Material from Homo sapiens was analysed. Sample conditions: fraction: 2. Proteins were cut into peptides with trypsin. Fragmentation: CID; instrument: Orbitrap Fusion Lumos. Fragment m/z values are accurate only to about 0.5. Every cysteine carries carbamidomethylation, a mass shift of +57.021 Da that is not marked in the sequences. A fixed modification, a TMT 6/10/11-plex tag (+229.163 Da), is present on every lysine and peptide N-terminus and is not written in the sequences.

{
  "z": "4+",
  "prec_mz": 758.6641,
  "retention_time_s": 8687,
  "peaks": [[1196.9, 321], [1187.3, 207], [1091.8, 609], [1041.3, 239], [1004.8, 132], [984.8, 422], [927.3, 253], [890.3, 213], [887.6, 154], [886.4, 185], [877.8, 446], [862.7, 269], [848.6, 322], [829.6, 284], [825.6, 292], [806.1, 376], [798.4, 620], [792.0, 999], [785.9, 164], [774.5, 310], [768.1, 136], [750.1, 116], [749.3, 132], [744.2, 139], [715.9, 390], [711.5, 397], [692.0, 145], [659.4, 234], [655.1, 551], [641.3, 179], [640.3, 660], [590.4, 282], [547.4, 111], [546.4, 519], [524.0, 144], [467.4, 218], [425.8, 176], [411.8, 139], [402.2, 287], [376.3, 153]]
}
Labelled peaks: [(376.3, "y1 +K"), (546.4, "y3 +GL"), (659.4, "y4 +I"), (774.5, "y5 +D"), (887.6, "y6 +L"), (692.0, "y10^2+"), (749.3, "y11^2+ +D"), (806.1, "y12^2+ +L"), (862.7, "y13^2+ +I"), (927.3, "y14^2+ +E"), (984.8, "y15^2+ +D"), (1041.3, "y16^2+ +L"), (1091.8, "y17^2+ +T"), (1196.9, "y19^2+ +PL"), (798.4, "y19^3+"), (877.8, "y21^3+ +TH"), (402.2, "b2 +GD"), (640.3, "b4 +TH"), (425.8, "b6^2+ +PL"), (590.4, "b9^2+ +TLD"), (655.1, "b10^2+ +E"), (711.5, "b11^2+ +I"), (768.1, "b12^2+ +L"), (825.6, "b13^2+ +D"), (890.3, "b14^2+ +E"), (1004.8, "b16^2+ +TQ"), (715.9, "b17^3+ +H"), (1187.3, "b19^2+ +LD"), (792.0, "b19^3+"), (829.6, "b20^3+ +I"), (848.6, "b21^3+ +G"), (886.4, "b22^3+ +L"), (547.4, "y3 M+1"), (641.3, "b4 M+1")]
Best match: GDTHPLTLDEILDETQHLDIGLK
Posterior probability: 99%
Alternative assignments: -
Modified residues: only the fixed ones
Formula: C128[13C]8H221N31[15N]2O44
Calculated monoisotopic mass: 3030.6279 Da
Precursor error: -0.2 ppm
Share of listed intensity explained: 92%
Cleavages seen: 18 of 22
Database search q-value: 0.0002
Observed mass: 3030.627 Da
Stretches of unproven order: G1-D2, T3-H4, P5-L6, T15-Q16